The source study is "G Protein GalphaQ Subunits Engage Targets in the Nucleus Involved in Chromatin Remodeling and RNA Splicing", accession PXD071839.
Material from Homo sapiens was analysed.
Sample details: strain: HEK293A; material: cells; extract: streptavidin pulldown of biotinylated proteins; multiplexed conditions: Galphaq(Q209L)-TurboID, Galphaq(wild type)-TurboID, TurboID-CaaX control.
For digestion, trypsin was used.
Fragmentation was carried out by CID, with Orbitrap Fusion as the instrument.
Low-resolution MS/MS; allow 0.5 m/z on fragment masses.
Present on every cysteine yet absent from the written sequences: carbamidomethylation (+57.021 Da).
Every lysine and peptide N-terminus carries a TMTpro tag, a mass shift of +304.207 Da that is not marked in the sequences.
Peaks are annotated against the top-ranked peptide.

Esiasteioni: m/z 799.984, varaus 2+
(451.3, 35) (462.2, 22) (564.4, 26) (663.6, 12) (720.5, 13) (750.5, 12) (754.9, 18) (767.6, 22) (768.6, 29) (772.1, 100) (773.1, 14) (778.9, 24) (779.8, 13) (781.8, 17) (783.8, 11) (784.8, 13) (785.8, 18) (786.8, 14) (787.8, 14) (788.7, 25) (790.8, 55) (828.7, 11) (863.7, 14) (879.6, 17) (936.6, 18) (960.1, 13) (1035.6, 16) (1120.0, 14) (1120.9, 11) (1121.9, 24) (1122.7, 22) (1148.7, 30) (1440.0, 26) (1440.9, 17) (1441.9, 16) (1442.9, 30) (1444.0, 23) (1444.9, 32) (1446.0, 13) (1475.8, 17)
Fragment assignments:
  451.3 y(1)
  564.4 y(2)
  663.6 y(3)
  720.5 b(4)
  790.8 precursor-H2O++
  879.6 y(5)
  936.6 b(6)
  1035.6 b(7)
  1148.7 b(8)
Leading candidate: SQSLSEVLK
Certainty: 98%
Elemental formula: C58[13C]14H125N13[15N]4O22
Share of listed intensity explained: 26%
Cleavages seen: 4 of 8
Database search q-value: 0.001
Protein match: Receptor-type tyrosine-protein phosphatase eta (PTPRJ, Q12913)
Location: 895-903
Protein's organism: Homo sapiens
Order taken from the database: S1-L4, S5-E6